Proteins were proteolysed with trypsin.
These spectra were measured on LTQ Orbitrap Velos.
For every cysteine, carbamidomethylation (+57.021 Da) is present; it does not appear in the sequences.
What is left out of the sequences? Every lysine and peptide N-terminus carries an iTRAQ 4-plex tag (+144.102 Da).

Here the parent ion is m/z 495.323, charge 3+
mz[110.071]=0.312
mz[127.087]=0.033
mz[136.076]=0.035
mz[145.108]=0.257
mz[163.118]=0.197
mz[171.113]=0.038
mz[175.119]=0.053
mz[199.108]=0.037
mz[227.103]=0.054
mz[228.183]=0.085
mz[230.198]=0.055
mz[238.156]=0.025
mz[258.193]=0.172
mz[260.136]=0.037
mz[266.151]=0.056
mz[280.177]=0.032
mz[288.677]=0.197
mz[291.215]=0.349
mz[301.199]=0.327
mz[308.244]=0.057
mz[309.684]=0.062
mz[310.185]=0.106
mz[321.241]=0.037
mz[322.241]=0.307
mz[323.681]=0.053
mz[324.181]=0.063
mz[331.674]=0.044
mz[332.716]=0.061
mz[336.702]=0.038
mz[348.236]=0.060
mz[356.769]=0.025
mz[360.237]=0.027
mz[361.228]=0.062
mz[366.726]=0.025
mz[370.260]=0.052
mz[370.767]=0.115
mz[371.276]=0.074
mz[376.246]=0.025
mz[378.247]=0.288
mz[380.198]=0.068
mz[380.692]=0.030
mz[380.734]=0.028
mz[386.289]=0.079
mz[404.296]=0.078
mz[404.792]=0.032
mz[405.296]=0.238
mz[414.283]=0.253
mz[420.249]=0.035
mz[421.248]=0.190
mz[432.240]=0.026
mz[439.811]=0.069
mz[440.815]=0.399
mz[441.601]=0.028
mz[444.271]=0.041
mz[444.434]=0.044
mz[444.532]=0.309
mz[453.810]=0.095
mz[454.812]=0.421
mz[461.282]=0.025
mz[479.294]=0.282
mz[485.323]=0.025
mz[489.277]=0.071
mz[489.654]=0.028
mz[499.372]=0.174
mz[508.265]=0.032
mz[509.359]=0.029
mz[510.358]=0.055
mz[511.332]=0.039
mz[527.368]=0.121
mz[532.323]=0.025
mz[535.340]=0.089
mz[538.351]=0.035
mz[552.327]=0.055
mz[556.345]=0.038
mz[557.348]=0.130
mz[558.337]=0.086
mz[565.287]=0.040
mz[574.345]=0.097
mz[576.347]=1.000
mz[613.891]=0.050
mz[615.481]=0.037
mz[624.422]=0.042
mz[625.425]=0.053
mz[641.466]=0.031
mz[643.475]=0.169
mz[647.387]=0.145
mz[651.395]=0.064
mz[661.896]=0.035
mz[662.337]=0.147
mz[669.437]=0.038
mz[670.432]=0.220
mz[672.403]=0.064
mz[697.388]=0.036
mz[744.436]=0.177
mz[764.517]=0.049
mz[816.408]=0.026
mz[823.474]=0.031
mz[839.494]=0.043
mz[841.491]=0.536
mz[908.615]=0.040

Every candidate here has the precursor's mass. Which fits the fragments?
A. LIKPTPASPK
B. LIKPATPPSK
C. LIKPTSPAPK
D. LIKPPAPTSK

LIKPPAPTSK, option D. Matched fragment ions of the b and y series: 12 for A, 13 for B, 11 for C and 18 for D.

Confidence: 99%
Interpreted peaks: whole tag at 145.108 | internal-PT-CO at 171.113 | internal-PT at 199.108 | a1 at 230.198 | b1 at 258.193 | internal-PPA at 266.151 | y4²⁺ at 288.677 | y1 at 291.215 | b3²⁺ at 322.241 | y2-H2O at 360.237 | internal-KP at 370.260 | b4²⁺ at 370.767 | b2 at 371.276 | y2 at 378.247 | internal-IK at 386.289 | y7²⁺ at 421.248 | b6²⁺ at 454.812 | y3-H2O at 461.282 | y3 at 479.294 | precursor-NH3³⁺ at 489.654 | y8²⁺ at 557.348 | y4-H2O at 558.337 | y4 at 576.347 | y9²⁺ at 613.891 | a3 at 615.481 | b3 at 643.475 | y5 at 647.387 | y6 at 744.436 | y7-H2O at 823.474 | y7 at 841.491 | b6 at 908.615